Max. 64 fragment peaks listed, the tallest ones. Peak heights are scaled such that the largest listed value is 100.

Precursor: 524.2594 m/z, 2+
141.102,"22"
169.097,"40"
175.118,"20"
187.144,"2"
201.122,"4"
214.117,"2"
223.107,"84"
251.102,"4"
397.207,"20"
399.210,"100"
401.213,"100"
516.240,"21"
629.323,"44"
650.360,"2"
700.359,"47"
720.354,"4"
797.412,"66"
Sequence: SYPAIN[Deamidated]PER
Chance of being right: 0.75
Other possibilities: SYPAVEPER, 0.25
Ions assigned (top candidate): y1+ (175.118), y3+ (401.213), y4+ (516.240), y5+ (629.323), y6+ (700.359), y7+ (797.412), y7++ (399.210), b2+ (251.102), a2+ (223.107), internal PA-CO (141.102), internal PA (169.097), internal PAIN[Deamidated] (397.207)

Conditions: Sample details: organism: Homo sapiens; material: dental calculus (ancient). Proteolytic enzyme: trypsin. The spectra were recorded on Q Exactive HF.